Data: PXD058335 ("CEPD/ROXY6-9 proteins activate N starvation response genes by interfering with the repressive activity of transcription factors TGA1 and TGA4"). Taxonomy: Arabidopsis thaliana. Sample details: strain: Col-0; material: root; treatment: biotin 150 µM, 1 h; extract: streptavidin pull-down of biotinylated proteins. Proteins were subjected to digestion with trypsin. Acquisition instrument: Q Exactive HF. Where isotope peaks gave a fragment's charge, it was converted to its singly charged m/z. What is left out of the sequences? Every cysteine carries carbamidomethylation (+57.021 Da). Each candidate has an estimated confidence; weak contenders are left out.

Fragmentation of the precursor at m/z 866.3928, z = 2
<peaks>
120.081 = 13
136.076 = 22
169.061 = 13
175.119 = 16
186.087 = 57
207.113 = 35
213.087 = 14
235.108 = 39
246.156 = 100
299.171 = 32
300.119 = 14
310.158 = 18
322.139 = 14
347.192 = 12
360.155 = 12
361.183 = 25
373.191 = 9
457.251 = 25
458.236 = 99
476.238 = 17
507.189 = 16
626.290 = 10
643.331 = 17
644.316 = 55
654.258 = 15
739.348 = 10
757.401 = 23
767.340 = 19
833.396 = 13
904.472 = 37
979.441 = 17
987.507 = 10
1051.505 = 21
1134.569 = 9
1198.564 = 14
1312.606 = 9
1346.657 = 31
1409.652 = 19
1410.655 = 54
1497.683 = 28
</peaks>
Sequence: AYSPDFM[Oxidation]FIWPN[Deamidated]AR
Posterior probability: 99%
Modifications: oxidation on M7 and deamidation on N12
Elemental formula: C82H110N18O22S
Calculated monoisotopic mass: 1730.7763 Da
Precursor mass error: -3.0 ppm
Share of listed intensity explained: 73%
Cleavages seen: 11 of 13
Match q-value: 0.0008
Order not fixed by the main ion series: A1-Y2, P4-D5
Assignments: y1 175.119 | y2 246.156 | y3 361.183 | y4 458.236 | y5 644.316 | y6 757.401 | y7 904.472 | y8 1051.505 | y9 1198.564 | y11 1410.655 | y12 1497.683 | b2 235.108 | b3 322.139 | y8-CH4SO 987.507 | y9-CH4SO 1134.569 | y11-CH4SO 1346.657 | a2 207.113 | PD internal 213.087 | SPD internal 300.119 | PDF internal 360.155 | PDFM[Oxidation] internal 507.189 | PDFM[Oxidation]F internal 654.258 | PDFM[Oxidation]FI internal 767.340 | immonium F 120.081 | immonium Y 136.076